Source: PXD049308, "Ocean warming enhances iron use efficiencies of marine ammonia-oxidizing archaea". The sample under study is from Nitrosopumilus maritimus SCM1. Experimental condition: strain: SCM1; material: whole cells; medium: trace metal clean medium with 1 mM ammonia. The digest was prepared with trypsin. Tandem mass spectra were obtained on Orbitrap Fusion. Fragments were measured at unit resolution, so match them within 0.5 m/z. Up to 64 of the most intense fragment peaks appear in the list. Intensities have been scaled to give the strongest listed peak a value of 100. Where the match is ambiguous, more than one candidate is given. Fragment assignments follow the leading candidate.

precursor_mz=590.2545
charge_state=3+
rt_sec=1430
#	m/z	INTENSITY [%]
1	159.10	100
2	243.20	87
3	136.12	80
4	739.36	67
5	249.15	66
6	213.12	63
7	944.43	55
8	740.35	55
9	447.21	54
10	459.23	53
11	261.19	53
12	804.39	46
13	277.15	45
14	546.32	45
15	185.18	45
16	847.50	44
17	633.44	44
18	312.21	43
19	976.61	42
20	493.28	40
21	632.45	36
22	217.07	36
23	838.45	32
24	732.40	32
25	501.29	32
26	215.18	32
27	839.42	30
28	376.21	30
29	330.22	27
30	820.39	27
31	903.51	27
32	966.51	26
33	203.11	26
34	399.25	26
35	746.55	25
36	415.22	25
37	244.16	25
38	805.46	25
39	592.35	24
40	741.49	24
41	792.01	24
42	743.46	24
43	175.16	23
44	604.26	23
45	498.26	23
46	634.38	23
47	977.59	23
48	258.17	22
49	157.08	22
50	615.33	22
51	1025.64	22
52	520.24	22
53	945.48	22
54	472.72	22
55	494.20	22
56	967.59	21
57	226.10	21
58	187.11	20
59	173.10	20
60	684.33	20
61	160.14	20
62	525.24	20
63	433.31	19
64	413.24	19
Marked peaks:
159.10  Imm-W
243.20  y(2)-H2O
136.12  Imm-Y
249.15  a(2)
944.43  y(8)
447.21  y(4)
261.19  y(2)
277.15  b(2)
546.32  y(5)
847.50  y(7)
493.28  b(4)
732.40  y(6)
376.21  y(3)
415.22  y(7)-H2O++
945.48  y(8) M+1
472.72  y(8)++
413.24  b(7)++
Leading candidate: YLDTDGC(+57.02)PDWVADNK
Match confidence: very high
Competing matches: n/a
Modified residues: carbamidomethylation on C7; Calculated mass: 1767.7410 Da; Mass error: +0.4 ppm; Explained intensity: 37%; Backbone bonds with an ion: 9 of 14; From protein: Thrombospondin type 3 repeat (Nmar_1527, A9A4W9); Protein positions: 299-313; Neutral mass: 1767.742 Da